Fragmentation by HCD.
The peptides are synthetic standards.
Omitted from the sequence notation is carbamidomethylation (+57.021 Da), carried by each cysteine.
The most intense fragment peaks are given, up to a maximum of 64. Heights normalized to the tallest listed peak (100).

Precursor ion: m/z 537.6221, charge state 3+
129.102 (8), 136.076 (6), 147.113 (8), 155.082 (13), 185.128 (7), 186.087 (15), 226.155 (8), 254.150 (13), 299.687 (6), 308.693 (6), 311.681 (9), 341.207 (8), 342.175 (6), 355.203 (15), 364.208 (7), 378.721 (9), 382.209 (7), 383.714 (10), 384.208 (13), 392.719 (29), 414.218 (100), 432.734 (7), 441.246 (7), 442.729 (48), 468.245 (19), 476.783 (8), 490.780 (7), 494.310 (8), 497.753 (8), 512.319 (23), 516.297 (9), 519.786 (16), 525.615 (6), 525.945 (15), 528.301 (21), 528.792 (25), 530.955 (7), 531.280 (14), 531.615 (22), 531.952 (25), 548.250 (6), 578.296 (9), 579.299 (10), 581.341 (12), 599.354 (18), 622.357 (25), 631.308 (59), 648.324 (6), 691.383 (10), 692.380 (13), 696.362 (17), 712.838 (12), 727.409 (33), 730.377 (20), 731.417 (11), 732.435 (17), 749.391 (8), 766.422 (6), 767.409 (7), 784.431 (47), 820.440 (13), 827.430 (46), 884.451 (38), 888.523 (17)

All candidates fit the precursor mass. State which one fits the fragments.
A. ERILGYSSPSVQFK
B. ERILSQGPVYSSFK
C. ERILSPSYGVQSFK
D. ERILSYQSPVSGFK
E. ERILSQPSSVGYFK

B

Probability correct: 99%
Explained peaks: 129.102 -> y1-H2O | 136.076 -> imm(Y) | 147.113 -> y1 | 155.082 -> internal GP | 186.087 -> internal QG | 254.150 -> internal GPV | 355.203 -> b6-H2O++ | 364.208 -> b6++ | 382.209 -> b3-NH3 | 383.714 -> b7-H2O++ | 384.208 -> b7-NH3++ | 392.719 -> b7++ | 414.218 -> y7++ | 432.734 -> b8-NH3++ | 441.246 -> b8++ | 442.729 -> y8++ | 468.245 -> y4 | 490.780 -> b9++ | 494.310 -> b4-H2O | 497.753 -> y9-H2O++ | 512.319 -> b4 | 531.615 -> precursor-H2O+++ | 531.952 -> precursor-NH3+++ | 581.341 -> b5-H2O | 599.354 -> b5 | 631.308 -> y5 | 727.409 -> b6 | 730.377 -> y6 | 766.422 -> b7-H2O | 767.409 -> b7-NH3 | 784.431 -> b7 | 827.430 -> y7 | 884.451 -> y8